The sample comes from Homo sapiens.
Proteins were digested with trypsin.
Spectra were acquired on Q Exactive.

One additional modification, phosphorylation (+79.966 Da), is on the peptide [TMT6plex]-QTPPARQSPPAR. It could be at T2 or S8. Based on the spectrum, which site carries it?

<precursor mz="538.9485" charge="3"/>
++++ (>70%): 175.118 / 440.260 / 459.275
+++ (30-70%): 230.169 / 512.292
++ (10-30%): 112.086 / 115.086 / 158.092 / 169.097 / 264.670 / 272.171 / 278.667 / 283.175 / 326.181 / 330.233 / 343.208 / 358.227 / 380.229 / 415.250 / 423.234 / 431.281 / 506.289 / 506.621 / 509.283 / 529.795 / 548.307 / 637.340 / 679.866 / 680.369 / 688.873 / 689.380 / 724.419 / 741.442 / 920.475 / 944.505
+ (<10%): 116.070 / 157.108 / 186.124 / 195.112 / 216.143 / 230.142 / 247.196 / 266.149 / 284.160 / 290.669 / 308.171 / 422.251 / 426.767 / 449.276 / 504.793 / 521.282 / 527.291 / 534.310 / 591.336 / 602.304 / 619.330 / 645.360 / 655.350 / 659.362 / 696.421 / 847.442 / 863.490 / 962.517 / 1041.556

The assignment to S8 agrees with b2 at 459.275, b7++ at 504.793 and b5 at 724.419, while the assignment to T2 does not. [TMT6plex]-QTPPARQS[Phospho]PPAR, with S8 as the site.

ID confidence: firm, 99%
Fragment assignments: Imm-R-NH3 at 112.086; y1-H2O at 157.108; y1-NH3 at 158.092; int PA at 169.097; y1 at 175.118; int PP at 195.112; whole tag at 230.169; int PPA at 266.149; y3-NH3 at 326.181; a1 at 330.233; y3 at 343.208; b1 at 358.227; y4-H2O at 422.251; y4-NH3 at 423.234; a2 at 431.281; y4 at 440.260; b2 at 459.275; b7++ at 504.793; parent-H3PO4+++ at 506.289; parent-H3PO4+++ isotope at 506.621; y5-H3PO4 at 509.283; y10-H3PO4++ at 529.795; y6-H3PO4 at 637.340; a5 at 696.421; b5 at 724.419; b6-NH3 at 863.490